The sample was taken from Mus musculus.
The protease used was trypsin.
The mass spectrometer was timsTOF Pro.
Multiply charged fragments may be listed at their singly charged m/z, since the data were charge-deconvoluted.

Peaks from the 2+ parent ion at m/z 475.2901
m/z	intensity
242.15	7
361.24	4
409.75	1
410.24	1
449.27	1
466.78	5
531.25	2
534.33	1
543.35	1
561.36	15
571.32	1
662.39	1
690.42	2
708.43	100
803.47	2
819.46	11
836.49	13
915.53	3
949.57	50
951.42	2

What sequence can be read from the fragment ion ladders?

The precursor m/z of 475.2901 at charge 2+ translates to a neutral mass of 948.566 Da.

Take water plus a proton (19.018) as the start and read the y series from the C-terminus:
y 361.24: +342.22 = unidentified residues
y 561.36: +200.12 = a gap that may be L/I + S, or T + V (this step gives no order)
y 708.43: +147.07 = F
y 836.49: +128.06 = Q
From the last y ion to the whole peptide (MH+): 113.08 = L/I

Reading from the N-terminal end, the b series starts at a proton (1.007):
b2 242.15: +241.14 = a gap that may be L/I + Q (this step gives no order)
b 803.47: +561.32 = unidentified residues
(MH+ - H2O) less the final b ion: 128.09 = K

Joining the ladders at b 803.47 and y 361.24: 214.13 = a gap that may be L/I + T (this step gives no order)

Putting the steps together: LQF[200.12 Da][214.13 Da]K. This is not a full sequence. Leu and Ile weigh the same, so both are written L.

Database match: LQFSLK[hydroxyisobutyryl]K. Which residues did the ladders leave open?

Gap 200.12 -> SL (200.116)
Gap 214.13 -> K[hydroxyisobutyryl] (214.132)
Peptide mass: 948.564 Da (calculated).

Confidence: 90%
Assigned peaks:
242.15: b2
361.24: y2
409.75: y6-18^2+
466.78: parent-17^2+
543.35: y4-18
561.36: y4
571.32: b5-18
690.42: y5-18
708.43: y5
803.47: b6
819.46: y6-17
836.49: y6
949.57: parent